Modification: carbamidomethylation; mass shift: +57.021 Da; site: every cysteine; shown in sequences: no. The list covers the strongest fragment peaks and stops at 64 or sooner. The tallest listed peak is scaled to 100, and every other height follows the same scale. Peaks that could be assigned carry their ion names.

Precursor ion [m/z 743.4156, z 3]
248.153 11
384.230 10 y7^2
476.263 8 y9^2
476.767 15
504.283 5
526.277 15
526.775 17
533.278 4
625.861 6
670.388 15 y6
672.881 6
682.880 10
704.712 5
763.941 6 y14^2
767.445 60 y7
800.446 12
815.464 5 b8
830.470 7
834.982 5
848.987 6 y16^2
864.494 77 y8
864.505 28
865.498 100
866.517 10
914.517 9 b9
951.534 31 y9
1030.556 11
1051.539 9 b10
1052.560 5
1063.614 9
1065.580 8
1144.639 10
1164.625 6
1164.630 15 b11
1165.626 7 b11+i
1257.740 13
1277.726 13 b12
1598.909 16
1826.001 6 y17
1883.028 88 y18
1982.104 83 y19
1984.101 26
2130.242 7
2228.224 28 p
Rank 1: VFVGEVAIVDIISPPPDIGIR with a sodium ion in place of a proton (+21.982 Da) (unlocalised)
Chance of being right: 0.90
Protein match: Phage protein (A0A6M4B7D8)
Position in protein: 96-116
Precursor neutral mass: 2227.225 Da

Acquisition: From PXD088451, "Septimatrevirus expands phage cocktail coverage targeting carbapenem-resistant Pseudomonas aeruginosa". Enzymatic digestion was performed using trypsin. Tandem mass spectra were obtained on timsTOF HT.